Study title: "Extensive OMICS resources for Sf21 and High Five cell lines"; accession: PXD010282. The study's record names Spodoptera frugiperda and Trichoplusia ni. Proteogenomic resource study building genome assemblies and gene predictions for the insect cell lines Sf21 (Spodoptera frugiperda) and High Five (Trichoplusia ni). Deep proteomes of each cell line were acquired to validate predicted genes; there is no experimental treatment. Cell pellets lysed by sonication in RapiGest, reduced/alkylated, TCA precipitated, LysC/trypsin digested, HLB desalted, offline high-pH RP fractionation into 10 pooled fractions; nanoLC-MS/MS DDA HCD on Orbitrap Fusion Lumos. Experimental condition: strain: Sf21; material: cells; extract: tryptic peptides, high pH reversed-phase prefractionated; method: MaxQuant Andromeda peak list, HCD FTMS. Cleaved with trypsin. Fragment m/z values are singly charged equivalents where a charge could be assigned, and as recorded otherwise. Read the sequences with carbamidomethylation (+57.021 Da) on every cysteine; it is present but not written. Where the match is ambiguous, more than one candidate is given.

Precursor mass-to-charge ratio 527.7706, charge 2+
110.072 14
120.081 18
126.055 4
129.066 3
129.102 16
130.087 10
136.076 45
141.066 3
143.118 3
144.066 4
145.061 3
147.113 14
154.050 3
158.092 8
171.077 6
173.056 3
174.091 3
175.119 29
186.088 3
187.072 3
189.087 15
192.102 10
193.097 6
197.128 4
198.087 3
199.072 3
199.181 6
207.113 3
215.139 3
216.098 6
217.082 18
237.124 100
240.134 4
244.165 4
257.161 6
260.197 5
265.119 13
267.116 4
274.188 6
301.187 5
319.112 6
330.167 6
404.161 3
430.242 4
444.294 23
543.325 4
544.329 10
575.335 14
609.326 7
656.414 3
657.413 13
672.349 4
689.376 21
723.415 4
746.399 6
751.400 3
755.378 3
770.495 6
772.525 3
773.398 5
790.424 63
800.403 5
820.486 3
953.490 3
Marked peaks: 175.119 -> y1 | 274.188 -> y2 | 444.294 -> y4 | 575.335 -> y5 | 689.376 -> y6 | 790.424 -> y7 | 953.490 -> y8 | 265.119 -> b2 | 158.092 -> y1-NH3 | 257.161 -> y2-NH3 | 672.349 -> y6-NH3 | 773.398 -> y7-NH3 | 237.124 -> a2 | 198.087 -> internal TN-H2O | 216.098 -> internal TN | 404.161 -> internal TNMG | 136.076 -> imm. Y
Proposed peptide: TYTNMGIVR [firm]
Elemental formula: C45H75N13O14S
Share of listed intensity explained: 55%
Backbone bonds with an ion: 7 of 8
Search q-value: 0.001
Observed mass: 1053.527 Da